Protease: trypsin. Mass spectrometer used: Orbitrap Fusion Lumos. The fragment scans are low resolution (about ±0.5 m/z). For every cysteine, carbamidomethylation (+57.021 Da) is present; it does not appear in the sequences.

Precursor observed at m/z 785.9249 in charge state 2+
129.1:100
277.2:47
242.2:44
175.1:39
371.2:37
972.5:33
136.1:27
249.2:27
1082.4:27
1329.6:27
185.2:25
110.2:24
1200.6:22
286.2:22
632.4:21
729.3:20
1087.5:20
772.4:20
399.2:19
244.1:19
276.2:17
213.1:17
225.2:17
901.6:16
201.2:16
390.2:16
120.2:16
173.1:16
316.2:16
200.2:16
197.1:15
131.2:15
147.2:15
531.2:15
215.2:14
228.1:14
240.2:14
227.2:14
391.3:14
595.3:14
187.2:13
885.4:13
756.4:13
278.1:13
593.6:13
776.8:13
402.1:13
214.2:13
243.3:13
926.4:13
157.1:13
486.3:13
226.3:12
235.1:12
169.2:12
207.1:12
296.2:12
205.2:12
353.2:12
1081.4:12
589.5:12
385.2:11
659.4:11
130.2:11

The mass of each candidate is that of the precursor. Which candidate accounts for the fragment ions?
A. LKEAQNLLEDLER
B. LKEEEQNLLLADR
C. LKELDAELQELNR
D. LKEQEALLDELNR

C. A count of matched b and y ions gives 7 for A, 6 for B, 14 for C and 8 for D.

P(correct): 0.99
What each peak is:
y1-H2O 157.1
y1 175.1
b2-NH3 225.2
b2 242.2
b3-H2O 353.2
b3 371.2
y3-NH3 385.2
y3 402.1
y4 531.2
y5 659.4
y6 772.4
prec-H2O(2+) 776.8
y7 901.6
y8 972.5
y9 1087.5
y10 1200.6
y11 1329.6